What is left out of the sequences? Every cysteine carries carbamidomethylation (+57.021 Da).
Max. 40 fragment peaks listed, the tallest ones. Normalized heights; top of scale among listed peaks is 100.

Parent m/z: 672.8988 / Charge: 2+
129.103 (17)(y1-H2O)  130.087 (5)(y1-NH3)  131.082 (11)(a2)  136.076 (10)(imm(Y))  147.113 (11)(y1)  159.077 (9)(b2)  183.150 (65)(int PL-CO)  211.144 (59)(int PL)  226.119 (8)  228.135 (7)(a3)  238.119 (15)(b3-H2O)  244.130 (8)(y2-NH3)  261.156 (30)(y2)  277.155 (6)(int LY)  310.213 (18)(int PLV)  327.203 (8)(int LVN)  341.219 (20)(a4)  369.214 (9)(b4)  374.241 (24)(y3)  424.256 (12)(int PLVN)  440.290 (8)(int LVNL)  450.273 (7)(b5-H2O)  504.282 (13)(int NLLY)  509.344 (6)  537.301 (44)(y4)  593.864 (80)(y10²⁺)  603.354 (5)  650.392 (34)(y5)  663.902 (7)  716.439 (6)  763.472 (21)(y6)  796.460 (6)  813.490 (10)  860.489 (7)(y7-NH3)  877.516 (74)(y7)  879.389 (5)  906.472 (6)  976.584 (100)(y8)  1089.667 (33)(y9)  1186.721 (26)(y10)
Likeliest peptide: GTPLVNLLYLNK
Probability: 50%
Next best: GTPLVNLIYLNK (confidence 50%)
The I/L forms fit the peaks equally well.

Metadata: The sample is from Moorella thermoacetica ATCC 39073. Conditions of this sample: strain: ATCC 39073. The digesting enzyme was trypsin. Instrument: Orbitrap Fusion Lumos; fragmentation: HCD.